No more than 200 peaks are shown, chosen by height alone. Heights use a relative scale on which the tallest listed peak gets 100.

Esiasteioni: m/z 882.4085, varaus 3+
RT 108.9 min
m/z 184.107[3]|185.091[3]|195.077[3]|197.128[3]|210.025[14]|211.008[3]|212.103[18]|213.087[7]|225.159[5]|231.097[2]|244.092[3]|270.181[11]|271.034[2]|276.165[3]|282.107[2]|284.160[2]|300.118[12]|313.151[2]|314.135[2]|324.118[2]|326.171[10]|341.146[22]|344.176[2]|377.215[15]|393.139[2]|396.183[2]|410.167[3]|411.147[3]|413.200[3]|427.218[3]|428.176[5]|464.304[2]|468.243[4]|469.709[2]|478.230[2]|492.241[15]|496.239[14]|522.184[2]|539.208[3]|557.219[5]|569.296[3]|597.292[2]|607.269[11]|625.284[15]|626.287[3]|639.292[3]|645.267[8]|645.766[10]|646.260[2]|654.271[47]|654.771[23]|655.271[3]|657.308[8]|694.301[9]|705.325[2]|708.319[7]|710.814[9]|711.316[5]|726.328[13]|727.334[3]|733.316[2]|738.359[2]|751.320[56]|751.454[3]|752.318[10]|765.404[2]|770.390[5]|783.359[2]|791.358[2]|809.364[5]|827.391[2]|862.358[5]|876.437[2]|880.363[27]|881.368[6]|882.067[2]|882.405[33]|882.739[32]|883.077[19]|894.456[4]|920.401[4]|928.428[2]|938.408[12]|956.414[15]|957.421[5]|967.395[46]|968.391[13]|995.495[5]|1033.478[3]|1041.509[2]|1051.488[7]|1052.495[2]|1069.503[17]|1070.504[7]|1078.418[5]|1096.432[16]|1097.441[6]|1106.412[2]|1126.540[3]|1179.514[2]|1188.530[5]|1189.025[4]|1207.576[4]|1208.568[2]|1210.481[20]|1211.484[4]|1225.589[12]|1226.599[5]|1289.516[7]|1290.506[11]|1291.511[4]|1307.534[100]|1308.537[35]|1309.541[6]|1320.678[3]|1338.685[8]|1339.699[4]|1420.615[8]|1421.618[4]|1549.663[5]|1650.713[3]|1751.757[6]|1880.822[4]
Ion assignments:
276.165  y2 +TR
377.215  y3 +T
492.241  y4 +D
607.269  y5 +D
694.301  y6 +S
751.320  y7 +G
880.363  y8 +E
967.395  y9 +S
1096.432  y10 +E
1210.481  y11 +N
1307.534  y12 +P
654.271  y12++
1420.615  y13 +L
710.814  y13++
1549.663  y14 +E
1650.713  y15 +T
1751.757  y16 +T
1188.530  y22++
270.181  b3 +GVI
569.296  b6 +PDS
894.456  b9 +PVE
995.495  b10 +T
1225.589  b12 +TE
1338.685  b13 +L
733.316  y7-H2O
862.358  y8-H2O
1078.418  y10-H2O
1289.516  y12-H2O
1290.506  y12-NH3
645.267  y12-H2O++
1179.514  y22-H2O++
876.437  b9-H2O
1207.576  b12-H2O
1320.678  b13-H2O
882.405  precursor+++
184.107  int. PN-CO
185.091  int. SP
197.128  int. PV
212.103  int. PN
213.087  int. PD
231.097  int. ET
244.092  int. NE
282.107  int. PDS-H2O
284.160  int. SPV
300.118  int. PDS
326.171  int. IPD
341.146  int. PNE
413.200  int. IPDS
427.218  int. PVET
428.176  int. PNES
496.239  int. PDSPV
557.219  int. PNESE
625.284  int. PDSPVE
657.308  int. PVETTE
626.287  int. PDSPVE 13C
645.766  y12-H2O++ 13C
654.771  y12++ 13C
655.271  y12++ 13C2
711.316  y13++ 13C
752.318  y7 13C
881.368  y8 13C
882.739  precursor+++ 13C
883.077  precursor+++ 13C2
968.391  y9 13C
1097.441  y10 13C
1189.025  y22++ 13C
1211.484  y11 13C
1226.599  b12 13C
1291.511  y12-NH3 13C
1308.537  y12 13C
1309.541  y12 13C2
1339.699  b13 13C
1421.618  y13 13C
Proposed peptide: GVIPDSPVETTELPNESEGSDDTTR
Probability correct: 99%
Not ruled out: none
Molecular formula: C108H173N29O48; Calculated mass: 2644.1988 Da; Precursor mass error: +1.8 ppm; Bond coverage: 17 of 24; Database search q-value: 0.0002; Precursor neutral mass: 2644.204 Da; Residues the ladder does not order: G1-I3, P4-S6, P7-E9, T24-R25

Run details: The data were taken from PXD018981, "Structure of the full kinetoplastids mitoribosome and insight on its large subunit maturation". Species in the dataset: Leishmania tarentolae and Trypanosoma cruzi cruzi. The enzyme used for digestion was trypsin. MS/MS acquired on Q Exactive.